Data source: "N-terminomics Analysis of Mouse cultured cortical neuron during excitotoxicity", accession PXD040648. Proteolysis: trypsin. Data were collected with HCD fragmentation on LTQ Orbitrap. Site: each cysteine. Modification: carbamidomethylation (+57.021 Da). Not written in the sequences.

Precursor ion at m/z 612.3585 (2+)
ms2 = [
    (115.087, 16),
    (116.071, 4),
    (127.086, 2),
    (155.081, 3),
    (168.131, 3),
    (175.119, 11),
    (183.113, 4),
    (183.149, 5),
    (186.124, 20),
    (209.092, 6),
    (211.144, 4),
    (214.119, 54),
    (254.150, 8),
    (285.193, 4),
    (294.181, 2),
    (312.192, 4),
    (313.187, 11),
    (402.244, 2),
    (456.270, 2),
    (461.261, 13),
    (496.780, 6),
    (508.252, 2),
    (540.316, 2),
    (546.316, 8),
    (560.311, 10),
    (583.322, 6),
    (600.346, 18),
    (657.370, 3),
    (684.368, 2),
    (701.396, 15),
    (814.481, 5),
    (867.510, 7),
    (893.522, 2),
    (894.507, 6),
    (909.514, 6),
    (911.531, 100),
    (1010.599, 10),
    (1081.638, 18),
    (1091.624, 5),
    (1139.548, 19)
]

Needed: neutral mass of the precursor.
It comes to 1222.702 Da, via (m/z − 1.00728) × 2.

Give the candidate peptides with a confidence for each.
#1 [Dimethyl]-NAVPITPTLNR 90%

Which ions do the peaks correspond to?
a1 = 115.087, y1 = 175.119, PI-CO internal = 183.149, a2 = 186.124, PI internal = 211.144, b2 = 214.119, a3 = 285.193, PIT-H2O internal = 294.181, PIT internal = 312.192, b3 = 313.187, y3 = 402.244, y8++ = 456.270, y5-NH3 = 583.322, y5 = 600.346, y6-NH3 = 684.368, y6 = 701.396, y7 = 814.481, y8-H2O = 893.522, y8-NH3 = 894.507, y8 = 911.531, y9 = 1010.599, y10 = 1081.638